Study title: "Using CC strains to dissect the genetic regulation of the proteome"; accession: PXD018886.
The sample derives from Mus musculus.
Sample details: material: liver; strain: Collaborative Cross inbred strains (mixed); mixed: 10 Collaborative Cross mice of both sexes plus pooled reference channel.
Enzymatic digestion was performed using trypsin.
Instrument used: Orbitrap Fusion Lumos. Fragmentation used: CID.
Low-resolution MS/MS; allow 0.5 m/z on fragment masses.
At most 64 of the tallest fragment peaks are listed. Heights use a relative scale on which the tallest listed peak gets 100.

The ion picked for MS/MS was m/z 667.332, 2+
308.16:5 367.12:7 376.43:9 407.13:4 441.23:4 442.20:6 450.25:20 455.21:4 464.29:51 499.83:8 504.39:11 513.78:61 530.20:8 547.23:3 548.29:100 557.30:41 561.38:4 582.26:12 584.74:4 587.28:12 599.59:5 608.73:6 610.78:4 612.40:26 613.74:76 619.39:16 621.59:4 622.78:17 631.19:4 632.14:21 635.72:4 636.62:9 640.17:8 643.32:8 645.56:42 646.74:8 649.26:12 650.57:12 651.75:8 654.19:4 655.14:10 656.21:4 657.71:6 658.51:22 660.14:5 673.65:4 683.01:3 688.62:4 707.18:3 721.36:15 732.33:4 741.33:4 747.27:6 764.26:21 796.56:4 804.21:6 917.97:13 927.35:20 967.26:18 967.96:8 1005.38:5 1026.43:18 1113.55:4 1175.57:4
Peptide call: [+229.1629]-HYGPGWVSMA
Est. probability: 99%
Molecular formula: C59[13C]4H89N14[15N]O15S; Intensity explained: 37%; Bonds covered: 8 of 9; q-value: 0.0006; Taxon: Mus musculus
Matched peaks:
- y_3, 308.16
- b_1, 367.12
- y_4, 407.13
- b_6(2+), 464.29
- b_7(2+), 513.78
- b_2, 530.20
- b_8(2+), 557.30
- b_3, 587.28
- b_9(2+), 622.78
- y_6-H2O, 632.14
- precursor-H2O(2+), 658.51
- b_5, 741.33
- y_7, 747.27
- y_8, 804.21
- b_6, 927.35
- y_9, 967.26
- b_7, 1026.43
- b_8, 1113.55